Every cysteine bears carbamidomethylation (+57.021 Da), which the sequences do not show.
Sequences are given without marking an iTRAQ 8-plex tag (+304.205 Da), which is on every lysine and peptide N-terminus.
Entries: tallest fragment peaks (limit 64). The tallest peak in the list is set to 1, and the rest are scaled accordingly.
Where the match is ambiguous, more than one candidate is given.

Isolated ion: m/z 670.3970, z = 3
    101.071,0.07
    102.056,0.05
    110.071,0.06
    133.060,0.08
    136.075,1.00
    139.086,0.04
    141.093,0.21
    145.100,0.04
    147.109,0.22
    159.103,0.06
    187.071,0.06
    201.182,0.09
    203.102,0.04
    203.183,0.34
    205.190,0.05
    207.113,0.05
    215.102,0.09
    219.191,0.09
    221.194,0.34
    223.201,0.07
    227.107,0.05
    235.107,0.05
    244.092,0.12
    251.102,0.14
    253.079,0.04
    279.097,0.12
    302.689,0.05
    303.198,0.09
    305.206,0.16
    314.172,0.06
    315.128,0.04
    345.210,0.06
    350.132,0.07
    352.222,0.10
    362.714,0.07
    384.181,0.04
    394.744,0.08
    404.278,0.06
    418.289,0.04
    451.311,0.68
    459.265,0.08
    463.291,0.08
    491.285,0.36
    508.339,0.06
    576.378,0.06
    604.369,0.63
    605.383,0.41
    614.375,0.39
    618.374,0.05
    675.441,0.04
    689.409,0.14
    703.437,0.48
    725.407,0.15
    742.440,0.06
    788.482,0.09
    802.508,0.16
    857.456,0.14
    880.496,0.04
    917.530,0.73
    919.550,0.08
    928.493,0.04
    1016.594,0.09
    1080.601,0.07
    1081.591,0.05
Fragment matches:
917.53  b6
451.31  y1
605.38  y3
689.41  b4
788.48  b5
303.20  y3(2+)
1016.59  b7
508.34  y2
404.28  b1
345.21  y4-NH3(2+)
102.06  imm E
618.37  b3
880.50  y6
Candidate peptides:
1. VDVAVEVLSSTPGK, probability 0.99
Modified residues: only the fixed ones
Molecular formula: C75[13C]14H153N21[15N]2O28
Precursor mass error: +1.3 ppm
Share of listed intensity explained: 26%
Observed mass: 2008.169 Da

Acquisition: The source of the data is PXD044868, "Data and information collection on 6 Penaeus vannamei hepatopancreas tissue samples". Sample origin: Penaeus vannamei. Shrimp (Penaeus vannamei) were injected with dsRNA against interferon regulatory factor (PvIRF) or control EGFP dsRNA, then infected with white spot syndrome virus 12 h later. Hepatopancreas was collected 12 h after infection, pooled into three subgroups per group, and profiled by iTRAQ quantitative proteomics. The sample: material: hepatopancreas; treatment: white spot syndrome virus infection; time: 12 h post infection. The protein sample was treated with trypsin for digestion. Instrument: Q Exactive HF.